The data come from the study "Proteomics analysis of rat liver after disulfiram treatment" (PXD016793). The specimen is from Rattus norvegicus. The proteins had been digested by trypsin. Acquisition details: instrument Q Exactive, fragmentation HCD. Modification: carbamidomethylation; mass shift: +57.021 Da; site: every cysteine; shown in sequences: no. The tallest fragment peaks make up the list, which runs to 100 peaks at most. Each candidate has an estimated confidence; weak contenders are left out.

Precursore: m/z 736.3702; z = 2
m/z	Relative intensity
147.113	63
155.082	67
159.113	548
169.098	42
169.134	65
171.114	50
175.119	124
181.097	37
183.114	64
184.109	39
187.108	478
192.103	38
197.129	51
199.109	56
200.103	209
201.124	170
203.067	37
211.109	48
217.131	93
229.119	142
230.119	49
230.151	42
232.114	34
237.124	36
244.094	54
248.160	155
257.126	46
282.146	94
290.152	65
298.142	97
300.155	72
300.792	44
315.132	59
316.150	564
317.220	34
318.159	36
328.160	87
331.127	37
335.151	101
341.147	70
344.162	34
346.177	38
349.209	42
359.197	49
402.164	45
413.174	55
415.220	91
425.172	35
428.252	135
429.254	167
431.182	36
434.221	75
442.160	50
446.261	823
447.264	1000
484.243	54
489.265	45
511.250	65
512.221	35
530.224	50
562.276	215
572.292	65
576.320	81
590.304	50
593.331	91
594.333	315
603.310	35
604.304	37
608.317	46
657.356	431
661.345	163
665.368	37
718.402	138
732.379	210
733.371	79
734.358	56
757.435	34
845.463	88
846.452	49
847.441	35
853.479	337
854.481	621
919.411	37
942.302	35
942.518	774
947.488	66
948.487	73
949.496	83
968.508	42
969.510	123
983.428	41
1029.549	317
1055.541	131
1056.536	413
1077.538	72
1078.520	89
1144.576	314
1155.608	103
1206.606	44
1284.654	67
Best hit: AGAQDSPLAVQVCR
Confidence in the match: secure
Also possible: none found
Modifications: only the fixed ones; Formula: C60H102N20O21S; Monoisotopic mass: 1470.7249 Da; Bonds covered: 11 of 13; Protein match: Growth factor receptor-bound protein 14 (Grb14, O88900); Location: 15-28; Organism: Rattus norvegicus; Measured neutral mass: 1470.726 Da
Labelled peaks: y1 = 175.119 | y2 = 335.151 | y3 = 434.221 | y4 = 562.276 | y5 = 661.345 | y6 = 732.379 | y7 = 845.463 | y8 = 942.518 | y9 = 1029.549 | y10 = 1144.576 | b3 = 200.103 | b4 = 328.160 | b6 = 530.224 | b5-18 = 425.172 | internal GAQ = 257.126 | internal AQD = 315.132 | internal QDS = 331.127 | internal AQDS = 402.164